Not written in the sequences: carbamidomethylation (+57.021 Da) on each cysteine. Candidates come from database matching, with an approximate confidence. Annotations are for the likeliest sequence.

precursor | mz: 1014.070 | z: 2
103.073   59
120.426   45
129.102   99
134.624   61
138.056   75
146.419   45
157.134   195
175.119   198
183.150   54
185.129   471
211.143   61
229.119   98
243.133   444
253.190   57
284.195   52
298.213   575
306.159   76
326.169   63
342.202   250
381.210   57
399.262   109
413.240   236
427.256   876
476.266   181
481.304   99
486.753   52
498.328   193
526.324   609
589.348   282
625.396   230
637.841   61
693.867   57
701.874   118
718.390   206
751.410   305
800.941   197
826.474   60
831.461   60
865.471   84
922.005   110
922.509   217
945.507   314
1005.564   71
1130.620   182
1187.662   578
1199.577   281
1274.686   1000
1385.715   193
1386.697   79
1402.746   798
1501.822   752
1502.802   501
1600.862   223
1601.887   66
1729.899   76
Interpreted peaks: y(1)+ 175.119, y(2)+ 306.159, y(4)+ 476.266, y(5)+ 589.348, y(6)+ 718.390, y(7)+ 831.461, y(8)+ 945.507, y(10)+ 1130.620, y(11)+ 1187.662, y(12)+ 1274.686, y(12)++ 637.841, y(13)+ 1402.746, y(13)++ 701.874, y(14)+ 1501.822, y(14)++ 751.410, y(15)+ 1600.862, y(15)++ 800.941, y(16)+ 1729.899, y(16)++ 865.471, y(17)++ 922.005, b(2)+ 185.129, b(3)+ 298.213, b(4)+ 427.256, b(5)+ 526.324, b(6)+ 625.396, y(13)-NH3+ 1385.715, a(2)+ 157.134, a(4)+ 399.262, a(5)+ 498.328, p-NH3++ 1005.564, int(EV) 229.119, int(LE) 243.133, int(LAV) 284.195, int(LEV) 342.202, int(ELAV) 413.240, y(17)++ isotope 922.509
Best match: ALLEVVQSGGKNIELAVMR
Confidence: 0.99
Calculated monoisotopic mass: 2026.1245 Da
Explained intensity: 85%
Bonds covered: 15 of 18
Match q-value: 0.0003
Stretches of unproven order: A1-L2, G10-K11, A16-V17

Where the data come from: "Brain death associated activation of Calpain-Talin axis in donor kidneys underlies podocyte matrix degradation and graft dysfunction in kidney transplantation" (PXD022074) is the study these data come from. Sample organism: Homo sapiens. Digestion protease: trypsin. Instrument of acquisition: Q Exactive HF.